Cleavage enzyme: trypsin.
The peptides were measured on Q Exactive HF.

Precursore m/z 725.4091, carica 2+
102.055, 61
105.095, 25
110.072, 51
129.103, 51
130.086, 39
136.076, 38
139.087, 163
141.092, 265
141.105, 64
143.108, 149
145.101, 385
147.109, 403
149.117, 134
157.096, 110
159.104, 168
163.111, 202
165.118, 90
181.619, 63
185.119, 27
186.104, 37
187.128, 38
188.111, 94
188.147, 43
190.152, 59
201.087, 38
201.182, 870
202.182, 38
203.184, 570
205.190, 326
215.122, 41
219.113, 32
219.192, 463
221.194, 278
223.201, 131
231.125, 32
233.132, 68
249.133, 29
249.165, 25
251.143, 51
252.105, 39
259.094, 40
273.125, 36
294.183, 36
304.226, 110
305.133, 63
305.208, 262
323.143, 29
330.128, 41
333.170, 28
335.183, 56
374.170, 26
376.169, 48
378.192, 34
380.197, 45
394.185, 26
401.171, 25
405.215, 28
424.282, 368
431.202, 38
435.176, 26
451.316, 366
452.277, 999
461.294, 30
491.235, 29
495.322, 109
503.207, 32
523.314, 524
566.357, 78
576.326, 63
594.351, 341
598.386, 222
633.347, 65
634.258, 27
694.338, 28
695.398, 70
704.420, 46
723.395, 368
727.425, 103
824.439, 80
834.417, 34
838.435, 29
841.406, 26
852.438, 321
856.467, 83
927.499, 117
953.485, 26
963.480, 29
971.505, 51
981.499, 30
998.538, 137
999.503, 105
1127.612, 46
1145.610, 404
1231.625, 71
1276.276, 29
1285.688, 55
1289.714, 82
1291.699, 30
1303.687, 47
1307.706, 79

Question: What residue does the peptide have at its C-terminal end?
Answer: K (lysine).

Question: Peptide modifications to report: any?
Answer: Yes, namely an iTRAQ 8-plex tag on the N-terminus and an iTRAQ 8-plex tag on K7.

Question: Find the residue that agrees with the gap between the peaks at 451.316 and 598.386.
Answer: The distance between the peaks is 147.070, which fits the residue mass of phenylalanine (F), 147.068.

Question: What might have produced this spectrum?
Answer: [iTRAQ8plex]-FAAEEFK[iTRAQ8plex]
Probability correct: 99%

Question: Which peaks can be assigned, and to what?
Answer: 452.277 [b1], 523.314 [b2], 424.282 [a1], 723.395 [b4], 451.316 [y1], 594.351 [b3], 852.438 [b5], 305.208 [intact tag], 598.386 [y2], 998.538 [y6], 927.499 [y5], 495.322 [a2], 999.503 [b6], 727.425 [y3], 856.467 [y4], 824.439 [a5], 566.357 [a3], 695.398 [a4], 102.055 [Imm-E], 971.505 [a6], 330.128 [int(AEE)], 834.417 [b5-H2O], 981.499 [b6-H2O]

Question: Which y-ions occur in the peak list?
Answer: y1, y2, y3, y4, y5 and y6.

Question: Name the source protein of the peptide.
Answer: Ubiquitin-fold modifier 1 (UFM1, A0A8C2RB95), residues 172 to 178; the same sequence is also encoded elsewhere (other genes: 2).